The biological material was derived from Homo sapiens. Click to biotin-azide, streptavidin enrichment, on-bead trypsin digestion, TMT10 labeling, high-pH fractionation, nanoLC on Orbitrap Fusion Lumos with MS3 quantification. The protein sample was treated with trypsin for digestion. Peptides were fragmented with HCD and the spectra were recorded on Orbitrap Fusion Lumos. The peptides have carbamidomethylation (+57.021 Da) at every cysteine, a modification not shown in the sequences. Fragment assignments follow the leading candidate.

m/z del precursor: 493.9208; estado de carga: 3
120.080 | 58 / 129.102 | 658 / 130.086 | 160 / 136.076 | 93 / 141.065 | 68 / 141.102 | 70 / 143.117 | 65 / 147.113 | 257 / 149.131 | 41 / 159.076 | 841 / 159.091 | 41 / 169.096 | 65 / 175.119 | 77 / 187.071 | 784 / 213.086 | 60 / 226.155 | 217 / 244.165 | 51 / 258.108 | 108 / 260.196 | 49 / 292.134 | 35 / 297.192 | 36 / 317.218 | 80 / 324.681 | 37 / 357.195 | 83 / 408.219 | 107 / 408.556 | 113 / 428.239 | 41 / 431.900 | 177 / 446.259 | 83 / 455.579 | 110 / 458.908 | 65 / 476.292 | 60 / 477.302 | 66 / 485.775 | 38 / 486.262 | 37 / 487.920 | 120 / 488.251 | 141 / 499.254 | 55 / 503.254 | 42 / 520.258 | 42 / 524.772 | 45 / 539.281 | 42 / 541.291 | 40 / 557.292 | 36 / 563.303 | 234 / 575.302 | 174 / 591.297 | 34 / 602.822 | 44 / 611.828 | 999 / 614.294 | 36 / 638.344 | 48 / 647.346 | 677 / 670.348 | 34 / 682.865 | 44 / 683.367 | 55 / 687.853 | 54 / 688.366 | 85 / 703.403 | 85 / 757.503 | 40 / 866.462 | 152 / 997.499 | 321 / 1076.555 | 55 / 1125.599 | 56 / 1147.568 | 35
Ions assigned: 129.10: y1-H2O, 130.09: y1-NH3, 136.08: immonium Y, 141.10: int(AP-CO), 147.11: y1, 159.08: a2, 169.10: int(AP), 187.07: b2, 226.16: int(PK), 258.11: b3, 260.20: y2, 297.19: int(APK), 317.22: y3, 357.20: int(PKM), 408.22: y10^3, 408.56: y10^3 iso1, 431.90: y11^3, 446.26: y4, 455.58: y12^3, 487.92: p-H2O^3, 488.25: p-NH3^3, 499.25: y8^2, 520.26: int(PKMY), 557.29: y5-H2O, 563.30: y9^2, 575.30: y5, 602.82: y10-H2O^2, 611.83: y10^2, 614.29: b6, 638.34: y11-H2O^2, 647.35: y11^2, 682.87: y12^2, 683.37: y12^2 iso1, 703.40: y6, 866.46: y7, 997.50: y8, 1125.60: y9
Sequences that fit:
1) DAAPKMYKEEGLK (99%)
Modified residues: none
Theoretical neutral mass: 1478.7439 Da
Error: -2.3 ppm
Protein match: Solute carrier family 25 member 3 (SLC25A3, Q00325)
Location: 202-214
Protein's organism: Homo sapiens
Observed mass: 1478.741 Da
Order not shown by the fragments: none